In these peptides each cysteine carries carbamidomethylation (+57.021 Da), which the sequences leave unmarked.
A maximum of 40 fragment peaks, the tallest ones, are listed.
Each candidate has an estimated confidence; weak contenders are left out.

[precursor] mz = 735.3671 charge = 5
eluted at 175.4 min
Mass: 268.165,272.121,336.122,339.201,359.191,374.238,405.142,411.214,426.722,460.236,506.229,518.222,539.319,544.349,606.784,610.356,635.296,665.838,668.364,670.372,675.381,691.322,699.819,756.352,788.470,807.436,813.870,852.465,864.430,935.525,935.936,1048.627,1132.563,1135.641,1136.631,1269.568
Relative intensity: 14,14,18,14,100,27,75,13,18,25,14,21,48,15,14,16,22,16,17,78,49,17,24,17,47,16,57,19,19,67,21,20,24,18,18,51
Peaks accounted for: y3+ +PDK = 359.191 | y4+ +T = 460.236 | y6+ +PL = 670.372 | y7+ +H = 807.436 | y11++ = 606.784 | y12+ +G = 1269.568 | y12++ = 635.296 | y13++ +E = 699.819 | y14++ +L = 756.352 | y15++ +D = 813.870 | b6+ = 539.319 | b7+ +A = 610.356 | b9+ +LE = 852.465 | b10-H2O+ = 935.525 | internal APV = 268.165 | internal GVD = 272.121 | internal APVA = 339.201
Rank 1: IAPVASALETTFDVVAAFSGVDLEGGTCSHPLTPDK (confidence 0.90)
Protein match: Isoleucine--tRNA ligase, mitochondrial (Iars2, Q8BIJ6); Order not fixed by the main ion series: I1-S6, L8-E9, T10-V21, G26-S29, P31-L32, P34-K36

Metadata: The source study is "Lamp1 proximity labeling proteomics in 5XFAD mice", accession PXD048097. Source species: Mus musculus. Sample details: treatment: proximity labeling with Lamp1 bait. Peptides were produced with trypsin as the protease. Recorded with HCD fragmentation (instrument: Q Exactive).